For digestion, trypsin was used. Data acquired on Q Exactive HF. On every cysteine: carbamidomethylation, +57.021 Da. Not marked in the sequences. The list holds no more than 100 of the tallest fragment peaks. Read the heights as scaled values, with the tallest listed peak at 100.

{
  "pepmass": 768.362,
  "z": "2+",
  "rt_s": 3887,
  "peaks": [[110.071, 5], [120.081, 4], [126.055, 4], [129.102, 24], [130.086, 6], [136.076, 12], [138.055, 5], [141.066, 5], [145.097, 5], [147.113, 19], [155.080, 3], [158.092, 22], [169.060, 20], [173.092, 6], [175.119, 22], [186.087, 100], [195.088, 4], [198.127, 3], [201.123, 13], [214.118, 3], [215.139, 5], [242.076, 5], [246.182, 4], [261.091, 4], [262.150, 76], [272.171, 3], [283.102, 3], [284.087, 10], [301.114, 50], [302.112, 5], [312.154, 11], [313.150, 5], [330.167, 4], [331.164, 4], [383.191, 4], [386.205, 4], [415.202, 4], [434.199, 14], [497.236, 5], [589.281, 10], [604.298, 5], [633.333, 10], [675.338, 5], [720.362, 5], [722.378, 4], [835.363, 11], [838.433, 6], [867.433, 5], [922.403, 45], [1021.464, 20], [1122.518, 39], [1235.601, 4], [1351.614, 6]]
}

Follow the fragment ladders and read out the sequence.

The 2+ precursor ion, m/z 768.362, has neutral mass 1534.709 Da.

y series, reading in from the C-terminus, initial value water plus a proton (19.018):
y1 175.119: +156.101 = R
y2 262.150: +87.031 = S
y4 434.199: +172.049 = a gap that fits D + G (order open)
y6 604.298: +170.099 = a gap that fits A + V, or G + L/I (order open)
y7 675.338: +71.040 = A
y8 835.363: +160.025 = C(+57.02)
y9 922.403: +87.040 = S
y10 1021.464: +99.061 = V
y11 1122.518: +101.054 = T
y12 1235.601: +113.083 = L/I
From the end of the y ladder to the whole peptide (MH+): 300.12 = a gap that fits H + Y, or N + W (order open)

b series, read from the N-terminus, starting from a proton (1.007):
b2 186.087: +185.080 = a gap that fits A + N, or G + Q (order open)
b3 301.114: +115.027 = D

From these steps alone: [185.080]DLTVSCA[170.099][172.049]SR. L is written for L/I.

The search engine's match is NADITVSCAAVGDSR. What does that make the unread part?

Gap 185.080 -> NA (185.080)
Gap 170.099 -> AV (170.106)
Gap 172.049 -> GD (172.048)
Total: 1534.705 Da calculated, 1534.709 Da from the precursor.

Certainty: 0.99
Peak labels:
- 175.119: y1 +R
- 262.150: y2 +S
- 434.199: y4 +GD
- 604.298: y6 +AV
- 675.338: y7 +A
- 835.363: y8 +C
- 922.403: y9 +S
- 1021.464: y10 +V
- 1122.518: y11 +T
- 1235.601: y12 +I
- 186.087: b2 +NA
- 301.114: b3 +D
- 169.060: b2-NH3
- 283.102: b3-H2O
- 284.087: b3-NH3
- 497.236: b5-H2O
- 158.092: a2
- 201.123: int(TV)
- 215.139: int(IT)
- 312.154: int(DIT-H2O)
- 330.167: int(DIT)